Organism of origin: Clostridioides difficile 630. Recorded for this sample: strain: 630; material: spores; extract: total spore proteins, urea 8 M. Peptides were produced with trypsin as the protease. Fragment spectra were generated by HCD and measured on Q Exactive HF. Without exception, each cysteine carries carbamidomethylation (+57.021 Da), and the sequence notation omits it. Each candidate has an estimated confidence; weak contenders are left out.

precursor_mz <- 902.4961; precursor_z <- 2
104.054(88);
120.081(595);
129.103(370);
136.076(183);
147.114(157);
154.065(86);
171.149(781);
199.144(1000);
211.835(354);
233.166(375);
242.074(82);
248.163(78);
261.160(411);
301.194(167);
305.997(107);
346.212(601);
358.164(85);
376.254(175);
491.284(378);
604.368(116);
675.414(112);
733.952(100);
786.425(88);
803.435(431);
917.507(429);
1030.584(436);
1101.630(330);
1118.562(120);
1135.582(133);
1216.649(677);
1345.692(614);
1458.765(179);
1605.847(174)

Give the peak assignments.
147.114 -> y1+ +K, 248.163 -> y2+ +T, 376.254 -> y3+ +K, 491.284 -> y4+ +D, 604.368 -> y5+ +I, 675.414 -> y6+ +A, 917.507 -> y8+ +NQ, 1030.584 -> y9+ +L, 1101.630 -> y10+ +A, 1216.649 -> y11+ +D, 1345.692 -> y12+ +E, 1458.765 -> y13+ +L, 1605.847 -> y14+ +F, 803.435 -> y14++, 199.144 -> b2+ +VV, 346.212 -> b3+ +F, 129.103 -> y1-H2O+, 786.425 -> y7-NH3+, 171.149 -> a2+, 233.166 -> internal FL-CO, 261.160 -> internal FL, 358.164 -> internal LED, 120.081 -> imm(F)

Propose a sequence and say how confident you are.
  VVFLEDALNQAIDKTK | almost certain, 99%

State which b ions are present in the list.
b2 and b3.

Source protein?
Arginine--tRNA ligase (argS, Q189Q7), residues 380 to 395.